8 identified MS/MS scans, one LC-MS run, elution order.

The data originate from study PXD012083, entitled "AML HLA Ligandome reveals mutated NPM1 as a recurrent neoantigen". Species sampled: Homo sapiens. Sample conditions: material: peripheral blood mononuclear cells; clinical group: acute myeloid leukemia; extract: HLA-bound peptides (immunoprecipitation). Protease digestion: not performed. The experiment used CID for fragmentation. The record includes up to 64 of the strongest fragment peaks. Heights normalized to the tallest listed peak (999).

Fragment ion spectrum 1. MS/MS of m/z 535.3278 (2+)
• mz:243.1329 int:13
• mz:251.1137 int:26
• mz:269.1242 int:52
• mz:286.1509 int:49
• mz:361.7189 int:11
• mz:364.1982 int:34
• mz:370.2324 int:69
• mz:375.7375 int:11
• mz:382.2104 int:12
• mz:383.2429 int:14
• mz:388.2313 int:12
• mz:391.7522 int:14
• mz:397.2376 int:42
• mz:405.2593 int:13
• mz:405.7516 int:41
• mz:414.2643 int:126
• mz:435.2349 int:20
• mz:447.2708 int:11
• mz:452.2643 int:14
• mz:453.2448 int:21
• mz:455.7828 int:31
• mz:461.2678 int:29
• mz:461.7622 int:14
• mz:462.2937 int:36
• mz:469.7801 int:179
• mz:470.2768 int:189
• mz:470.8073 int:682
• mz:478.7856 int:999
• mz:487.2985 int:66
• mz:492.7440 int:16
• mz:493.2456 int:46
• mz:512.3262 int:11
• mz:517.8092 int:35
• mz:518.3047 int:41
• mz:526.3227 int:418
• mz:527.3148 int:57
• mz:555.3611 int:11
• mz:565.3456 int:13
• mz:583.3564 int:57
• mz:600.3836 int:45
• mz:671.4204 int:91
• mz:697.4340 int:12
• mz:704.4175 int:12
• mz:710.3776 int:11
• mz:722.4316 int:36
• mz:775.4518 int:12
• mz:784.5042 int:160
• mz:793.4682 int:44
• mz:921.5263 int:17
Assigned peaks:
- 487.2985: y4
- 600.3836: y5 +I
- 671.4204: y6 +A
- 784.5042: y7 +L
- 470.8073: y8++ +R
- 286.1509: b2 +ER
- 470.2768: b4 +LA
- 583.3564: b5 +I
- 370.2324: b6++ +R
- 405.7516: b7++ +A
- 469.7801: b8++ +Q
- 243.1329: y2-NH3
- 462.2937: y8-NH3++
- 269.1242: b2-NH3
- 382.2104: b3-NH3
- 452.2643: b4-H2O
- 453.2448: b4-NH3
- 565.3456: b5-H2O
- 722.4316: b6-NH3
- 361.7189: b6-NH3++
- 793.4682: b7-NH3
- 397.2376: b7-NH3++
- 921.5263: b8-NH3
- 461.2678: b8-NH3++
- 555.3611: a5
- 526.3227: p-H2O++
Sequence: ERLAIRAQL
Assignment confidence: confident, 99%
Modified residues: none
Calculated mass: 1068.6404 Da
Matched intensity: 60%
Observed mass: 1068.641 Da

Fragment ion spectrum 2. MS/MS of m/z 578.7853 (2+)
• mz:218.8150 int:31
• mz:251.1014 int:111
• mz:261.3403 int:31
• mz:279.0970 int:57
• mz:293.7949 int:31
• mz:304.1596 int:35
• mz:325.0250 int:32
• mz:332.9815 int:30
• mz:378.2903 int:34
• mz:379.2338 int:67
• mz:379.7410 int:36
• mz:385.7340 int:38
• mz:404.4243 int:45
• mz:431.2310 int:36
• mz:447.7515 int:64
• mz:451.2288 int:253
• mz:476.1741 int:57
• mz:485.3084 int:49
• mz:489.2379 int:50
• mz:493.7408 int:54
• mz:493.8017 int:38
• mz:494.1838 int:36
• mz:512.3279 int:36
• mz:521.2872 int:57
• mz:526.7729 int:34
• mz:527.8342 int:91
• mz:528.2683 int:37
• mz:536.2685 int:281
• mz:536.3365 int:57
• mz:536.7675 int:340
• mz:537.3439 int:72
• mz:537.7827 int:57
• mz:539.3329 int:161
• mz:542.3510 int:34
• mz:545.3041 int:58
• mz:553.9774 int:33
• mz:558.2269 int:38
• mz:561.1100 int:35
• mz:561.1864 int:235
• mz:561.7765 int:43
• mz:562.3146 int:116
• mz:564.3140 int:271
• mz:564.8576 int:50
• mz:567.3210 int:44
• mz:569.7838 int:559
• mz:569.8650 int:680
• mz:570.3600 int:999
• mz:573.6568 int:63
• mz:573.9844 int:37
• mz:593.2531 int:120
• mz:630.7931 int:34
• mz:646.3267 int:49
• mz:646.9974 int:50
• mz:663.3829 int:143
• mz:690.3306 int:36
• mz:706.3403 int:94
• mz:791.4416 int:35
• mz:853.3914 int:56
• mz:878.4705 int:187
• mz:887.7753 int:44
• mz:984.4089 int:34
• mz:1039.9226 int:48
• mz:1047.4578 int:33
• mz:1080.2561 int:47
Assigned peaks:
- 304.1596: y2 +ER
- 451.2288: y3 +F
- 564.3140: y4 +L
- 663.3829: y5 +V
- 791.4416: y6 +Q
- 878.4705: y7 +S
- 279.0970: b2 +DY
- 494.1838: b4 +SQ
- 593.2531: b5 +V
- 706.3403: b6 +L
- 431.2310: y7-NH3++
- 476.1741: b4-H2O
- 251.1014: a2
- 569.7838: p-H2O++
Sequence: DYSQVLFER
Assignment confidence: confident, 99%
Modified residues: none
Calculated mass: 1155.5560 Da
Matched intensity: 30%
Observed mass: 1155.556 Da

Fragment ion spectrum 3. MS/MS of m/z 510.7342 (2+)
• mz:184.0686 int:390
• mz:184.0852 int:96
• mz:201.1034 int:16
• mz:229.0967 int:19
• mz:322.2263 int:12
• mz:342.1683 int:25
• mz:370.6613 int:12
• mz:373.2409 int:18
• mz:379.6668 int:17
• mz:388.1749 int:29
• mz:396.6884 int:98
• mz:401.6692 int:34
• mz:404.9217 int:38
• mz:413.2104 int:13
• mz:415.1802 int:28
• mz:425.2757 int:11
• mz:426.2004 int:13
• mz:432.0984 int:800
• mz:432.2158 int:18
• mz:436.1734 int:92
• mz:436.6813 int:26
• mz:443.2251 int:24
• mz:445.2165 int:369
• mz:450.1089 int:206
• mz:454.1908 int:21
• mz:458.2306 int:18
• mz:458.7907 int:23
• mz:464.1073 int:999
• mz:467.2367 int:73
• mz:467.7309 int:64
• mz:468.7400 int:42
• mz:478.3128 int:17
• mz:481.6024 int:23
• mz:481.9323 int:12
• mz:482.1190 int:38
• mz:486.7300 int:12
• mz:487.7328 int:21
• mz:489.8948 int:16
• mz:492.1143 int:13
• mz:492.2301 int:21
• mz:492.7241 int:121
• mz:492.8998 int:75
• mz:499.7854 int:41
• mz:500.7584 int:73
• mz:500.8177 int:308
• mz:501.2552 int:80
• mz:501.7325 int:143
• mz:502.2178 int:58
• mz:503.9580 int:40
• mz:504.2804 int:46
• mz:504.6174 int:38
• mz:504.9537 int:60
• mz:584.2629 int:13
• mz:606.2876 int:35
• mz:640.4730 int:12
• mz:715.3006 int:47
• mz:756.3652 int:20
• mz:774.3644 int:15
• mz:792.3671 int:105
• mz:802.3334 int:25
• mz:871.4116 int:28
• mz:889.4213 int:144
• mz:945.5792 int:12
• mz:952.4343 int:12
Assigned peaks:
- 443.2251: y4
- 606.2876: y5 +Y
- 792.3671: y6 +W
- 396.6884: y6++
- 889.4213: y7 +P
- 445.2165: y7++
- 415.1802: b3 +MPW
- 715.3006: b5 +YH
- 802.3334: b6 +S
- 401.6692: b6++
- 774.3644: y6-H2O
- 871.4116: y7-H2O
- 201.1034: a2
- 501.7325: p-H2O++
- 502.2178: p-NH3++
- 584.2629: internal PWYH
Sequence: MPWYHSSL
Assignment confidence: confident, 99%
Modified residues: none
Calculated mass: 1019.4535 Da
Matched intensity: 22%
Observed mass: 1019.454 Da

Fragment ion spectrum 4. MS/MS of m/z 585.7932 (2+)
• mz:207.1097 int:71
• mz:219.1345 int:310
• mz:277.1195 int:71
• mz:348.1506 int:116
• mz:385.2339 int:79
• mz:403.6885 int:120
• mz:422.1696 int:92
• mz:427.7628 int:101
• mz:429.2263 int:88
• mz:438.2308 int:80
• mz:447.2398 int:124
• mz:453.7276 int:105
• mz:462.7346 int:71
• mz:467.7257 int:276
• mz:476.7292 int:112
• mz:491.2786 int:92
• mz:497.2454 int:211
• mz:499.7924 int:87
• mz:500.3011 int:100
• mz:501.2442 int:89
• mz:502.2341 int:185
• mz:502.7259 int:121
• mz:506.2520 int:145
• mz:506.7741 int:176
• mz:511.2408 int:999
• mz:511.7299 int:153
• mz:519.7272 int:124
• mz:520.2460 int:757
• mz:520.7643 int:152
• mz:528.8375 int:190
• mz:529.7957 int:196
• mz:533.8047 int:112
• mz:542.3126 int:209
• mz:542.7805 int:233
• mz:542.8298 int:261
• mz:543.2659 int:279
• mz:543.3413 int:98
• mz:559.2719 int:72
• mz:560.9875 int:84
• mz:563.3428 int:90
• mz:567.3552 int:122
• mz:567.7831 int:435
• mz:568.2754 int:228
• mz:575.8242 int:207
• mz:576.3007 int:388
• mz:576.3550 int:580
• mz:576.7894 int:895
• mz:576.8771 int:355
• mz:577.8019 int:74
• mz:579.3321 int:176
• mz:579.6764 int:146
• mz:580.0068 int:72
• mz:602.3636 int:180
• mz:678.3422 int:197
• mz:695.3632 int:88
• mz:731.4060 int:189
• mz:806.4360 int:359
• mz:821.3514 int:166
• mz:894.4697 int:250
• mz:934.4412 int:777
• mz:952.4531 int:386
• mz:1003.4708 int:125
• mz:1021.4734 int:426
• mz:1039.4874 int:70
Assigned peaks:
- 219.1345: y2 +SL
- 602.3636: y5 +RNL
- 731.4060: y6 +E
- 894.4697: y7 +Y
- 277.1195: b2 +EF
- 952.4531: b7
- 476.7292: b7++
- 1039.4874: b8 +S
- 520.2460: b8++
- 422.1696: b3-H2O
- 821.3514: b6-H2O
- 934.4412: b7-H2O
- 467.7257: b7-H2O++
- 1021.4734: b8-H2O
- 511.2408: b8-H2O++
- 511.7299: b8-NH3++
- 576.7894: p-H2O++
Sequence: EFYERNLSL
Assignment confidence: confident, 99%
Modified residues: none
Calculated mass: 1169.5717 Da
Matched intensity: 44%
Observed mass: 1169.572 Da

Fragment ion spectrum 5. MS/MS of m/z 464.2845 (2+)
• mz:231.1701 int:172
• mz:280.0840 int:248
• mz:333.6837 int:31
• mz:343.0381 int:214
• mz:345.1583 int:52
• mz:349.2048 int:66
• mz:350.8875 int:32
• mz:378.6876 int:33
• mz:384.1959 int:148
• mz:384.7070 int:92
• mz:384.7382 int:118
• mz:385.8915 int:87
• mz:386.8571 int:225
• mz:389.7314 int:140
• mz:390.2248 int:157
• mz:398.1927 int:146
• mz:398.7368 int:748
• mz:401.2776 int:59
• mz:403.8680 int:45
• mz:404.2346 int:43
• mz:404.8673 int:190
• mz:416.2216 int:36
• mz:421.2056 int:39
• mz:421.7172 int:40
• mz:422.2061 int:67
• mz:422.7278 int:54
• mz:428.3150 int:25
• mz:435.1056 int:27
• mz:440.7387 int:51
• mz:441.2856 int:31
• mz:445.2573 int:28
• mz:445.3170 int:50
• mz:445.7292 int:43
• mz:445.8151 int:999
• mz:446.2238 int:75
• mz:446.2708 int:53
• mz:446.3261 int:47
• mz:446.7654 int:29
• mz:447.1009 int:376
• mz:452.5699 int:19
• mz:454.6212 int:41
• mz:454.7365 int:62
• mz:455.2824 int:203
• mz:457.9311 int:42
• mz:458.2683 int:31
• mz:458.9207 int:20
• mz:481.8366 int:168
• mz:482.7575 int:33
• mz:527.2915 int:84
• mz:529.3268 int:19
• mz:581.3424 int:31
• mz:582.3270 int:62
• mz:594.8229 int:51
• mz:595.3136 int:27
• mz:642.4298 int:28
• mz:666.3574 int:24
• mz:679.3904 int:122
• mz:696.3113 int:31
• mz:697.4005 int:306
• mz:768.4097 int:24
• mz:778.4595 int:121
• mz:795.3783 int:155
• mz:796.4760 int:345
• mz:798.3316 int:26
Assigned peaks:
- 231.1701: y2 +VL
- 401.2776: y4 +GL
- 529.3268: y5 +Q
- 642.4298: y6 +L
- 527.2915: b4
- 697.4005: b6 +GL
- 349.2048: b6++
- 796.4760: b7 +V
- 398.7368: b7++
- 679.3904: b6-H2O
- 778.4595: b7-H2O
- 389.7314: b7-H2O++
- 390.2248: b7-NH3++
- 455.2824: p-H2O++
Sequence: ERLQGLVL
Assignment confidence: fairly confident, 95%
Modified residues: none
Calculated mass: 926.5549 Da
Matched intensity: 36%
Observed mass: 926.554 Da

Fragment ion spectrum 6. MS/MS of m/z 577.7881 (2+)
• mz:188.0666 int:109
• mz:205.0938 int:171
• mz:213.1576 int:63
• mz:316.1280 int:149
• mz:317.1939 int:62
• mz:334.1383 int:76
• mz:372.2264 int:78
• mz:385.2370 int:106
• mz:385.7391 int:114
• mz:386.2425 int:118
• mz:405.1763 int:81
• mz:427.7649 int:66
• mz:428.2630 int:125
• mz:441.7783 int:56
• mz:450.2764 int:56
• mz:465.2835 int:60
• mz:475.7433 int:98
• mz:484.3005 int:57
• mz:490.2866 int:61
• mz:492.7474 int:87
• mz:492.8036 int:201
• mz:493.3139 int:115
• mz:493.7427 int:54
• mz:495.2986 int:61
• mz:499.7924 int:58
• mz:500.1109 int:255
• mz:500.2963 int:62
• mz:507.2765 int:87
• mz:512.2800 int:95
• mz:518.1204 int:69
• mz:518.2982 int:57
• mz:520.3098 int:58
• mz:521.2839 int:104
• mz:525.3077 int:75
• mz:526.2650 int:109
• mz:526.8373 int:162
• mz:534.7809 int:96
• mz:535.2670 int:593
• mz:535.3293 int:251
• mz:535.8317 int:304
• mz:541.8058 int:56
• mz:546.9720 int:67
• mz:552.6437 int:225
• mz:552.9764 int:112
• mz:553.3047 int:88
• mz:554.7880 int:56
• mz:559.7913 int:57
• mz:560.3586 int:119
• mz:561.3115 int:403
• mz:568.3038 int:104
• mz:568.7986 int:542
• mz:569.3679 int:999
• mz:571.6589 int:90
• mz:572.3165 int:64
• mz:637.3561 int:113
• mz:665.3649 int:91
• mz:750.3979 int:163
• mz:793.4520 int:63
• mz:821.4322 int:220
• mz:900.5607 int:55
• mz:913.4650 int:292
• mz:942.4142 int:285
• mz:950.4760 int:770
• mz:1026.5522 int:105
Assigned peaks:
- 205.0938: y1 +W
- 334.1383: y2 +E
- 405.1763: y3 +A
- 942.4142: y7
- 213.1576: b2 +IV
- 500.2963: b4 +MR
- 750.3979: b6 +YS
- 821.4322: b7 +A
- 950.4760: b8 +E
- 475.7433: b8++
- 316.1280: y2-H2O
Sequence: IVMRYSAEW
Assignment confidence: confident, 99%
Modified residues: none
Calculated mass: 1153.5590 Da
Matched intensity: 22%
Observed mass: 1153.562 Da
Probably mixed in: KIFEFKETL, 2+, precursor 577.83. Ions: y4 490.2866, b4 518.2982, y5 637.3561, b5 665.3649, y7 913.4650, y8 1026.5522

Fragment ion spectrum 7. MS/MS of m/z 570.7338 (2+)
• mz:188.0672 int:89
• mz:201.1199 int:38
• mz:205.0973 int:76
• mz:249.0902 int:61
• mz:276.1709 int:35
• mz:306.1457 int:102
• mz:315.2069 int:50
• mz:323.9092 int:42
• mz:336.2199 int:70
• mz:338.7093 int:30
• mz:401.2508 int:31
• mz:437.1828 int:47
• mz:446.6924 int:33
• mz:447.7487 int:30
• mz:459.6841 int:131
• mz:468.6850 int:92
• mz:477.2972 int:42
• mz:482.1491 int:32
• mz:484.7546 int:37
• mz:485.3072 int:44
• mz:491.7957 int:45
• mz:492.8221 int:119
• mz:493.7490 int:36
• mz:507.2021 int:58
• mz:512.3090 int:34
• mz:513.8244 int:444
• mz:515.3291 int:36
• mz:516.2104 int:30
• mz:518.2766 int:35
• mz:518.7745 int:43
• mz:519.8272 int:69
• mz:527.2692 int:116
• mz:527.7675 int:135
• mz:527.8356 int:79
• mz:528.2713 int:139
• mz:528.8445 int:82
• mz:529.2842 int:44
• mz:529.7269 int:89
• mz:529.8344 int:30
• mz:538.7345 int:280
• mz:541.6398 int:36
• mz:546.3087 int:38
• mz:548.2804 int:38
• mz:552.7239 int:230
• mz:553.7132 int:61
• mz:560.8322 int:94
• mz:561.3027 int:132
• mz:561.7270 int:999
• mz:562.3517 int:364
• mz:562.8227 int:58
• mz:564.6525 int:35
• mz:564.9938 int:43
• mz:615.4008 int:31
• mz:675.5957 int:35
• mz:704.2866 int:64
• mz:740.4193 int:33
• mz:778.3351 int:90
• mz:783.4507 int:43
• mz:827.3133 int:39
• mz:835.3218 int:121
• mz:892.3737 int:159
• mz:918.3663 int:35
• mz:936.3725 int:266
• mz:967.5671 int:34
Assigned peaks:
- 205.0973: y1 +W
- 306.1457: y2 +T
- 437.1828: y3 +M
- 778.3351: y6 +GFH
- 892.3737: y7 +N
- 446.6924: y7++
- 249.0902: b2 +M[+15.9949]T
- 704.2866: b6
- 835.3218: b7 +M
- 936.3725: b8 +T
- 468.6850: b8++
- 918.3663: b8-H2O
- 459.6841: b8-H2O++
- 538.7345: p-CH4SO++
- 561.7270: p-H2O++
Sequence: M[+15.9949]TNGFHMTW
Assignment confidence: confident, 99%
Modified residues: oxidation on M1
Calculated mass: 1139.4528 Da
Matched intensity: 42%
Observed mass: 1139.453 Da

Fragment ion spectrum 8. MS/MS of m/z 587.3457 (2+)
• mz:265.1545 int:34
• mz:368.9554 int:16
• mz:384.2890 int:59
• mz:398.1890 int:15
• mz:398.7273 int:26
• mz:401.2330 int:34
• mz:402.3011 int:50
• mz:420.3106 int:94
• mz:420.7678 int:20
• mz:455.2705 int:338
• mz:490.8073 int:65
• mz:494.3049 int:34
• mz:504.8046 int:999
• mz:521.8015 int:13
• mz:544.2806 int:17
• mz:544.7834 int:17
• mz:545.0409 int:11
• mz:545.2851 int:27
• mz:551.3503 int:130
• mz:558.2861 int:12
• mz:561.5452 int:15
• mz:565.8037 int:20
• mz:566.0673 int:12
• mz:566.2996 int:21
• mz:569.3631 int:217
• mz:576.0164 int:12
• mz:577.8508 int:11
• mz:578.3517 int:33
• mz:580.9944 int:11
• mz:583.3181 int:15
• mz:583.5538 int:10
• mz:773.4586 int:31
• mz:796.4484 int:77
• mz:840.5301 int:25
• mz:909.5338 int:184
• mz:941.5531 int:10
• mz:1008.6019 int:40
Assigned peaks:
- 265.1545: y2 +VF
- 773.4586: y8
- 401.2330: b3 +RML
- 796.4484: b8
- 398.7273: b8++
- 909.5338: b9 +L
- 455.2705: b9++
- 1008.6019: b10 +V
- 504.8046: b10++
Sequence: RMLPAGGILVF
Assignment confidence: fairly confident, 90%
Modified residues: none
Calculated mass: 1172.6740 Da
Matched intensity: 64%
Observed mass: 1172.677 Da